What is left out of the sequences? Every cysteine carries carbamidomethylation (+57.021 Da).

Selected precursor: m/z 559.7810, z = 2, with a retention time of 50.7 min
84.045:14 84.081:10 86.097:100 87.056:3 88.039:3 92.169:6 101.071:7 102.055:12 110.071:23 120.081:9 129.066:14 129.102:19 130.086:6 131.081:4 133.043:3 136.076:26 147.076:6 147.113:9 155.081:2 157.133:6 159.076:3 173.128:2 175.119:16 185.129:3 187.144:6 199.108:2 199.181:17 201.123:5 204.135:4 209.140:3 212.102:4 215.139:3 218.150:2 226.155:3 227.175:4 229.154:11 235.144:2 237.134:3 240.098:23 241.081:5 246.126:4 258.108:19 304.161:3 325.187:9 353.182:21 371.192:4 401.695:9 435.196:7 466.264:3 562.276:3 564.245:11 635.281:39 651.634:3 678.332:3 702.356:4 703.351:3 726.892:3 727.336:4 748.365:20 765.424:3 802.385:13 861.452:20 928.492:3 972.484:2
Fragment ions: 175.119 is y1; 304.161 is y2; 564.245 is y4; 635.281 is y5; 748.365 is y6; 861.452 is y7; 258.108 is b2; 371.192 is b3; 972.484 is y8-NH3; 240.098 is b2-H2O; 241.081 is b2-NH3; 353.182 is b3-H2O; 466.264 is b4-H2O; 102.055 is a1; 157.133 is internal LA-CO; 185.129 is internal LA; 199.181 is internal LL-CO; 227.175 is internal LL; 84.045 is immonium E-H2O; 86.097 is immonium L/I; 101.071 is immonium Q
Match: EQLLAEMER [0.99]
Modifications: none | Theoretical neutral mass: 1117.5438 Da | Mass error: +3.3 ppm | Cleavages seen: 6 of 8 | Residues the ladder does not order: E1-Q2, E6-M7

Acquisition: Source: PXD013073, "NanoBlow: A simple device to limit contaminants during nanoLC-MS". The sample was sourced from Mus musculus. The sample: material: brain tryptic digest; dose: 100 ng peptide injected. Protein cleavage by trypsin. The measurements used Q Exactive as the mass spectrometer and HCD for fragmentation.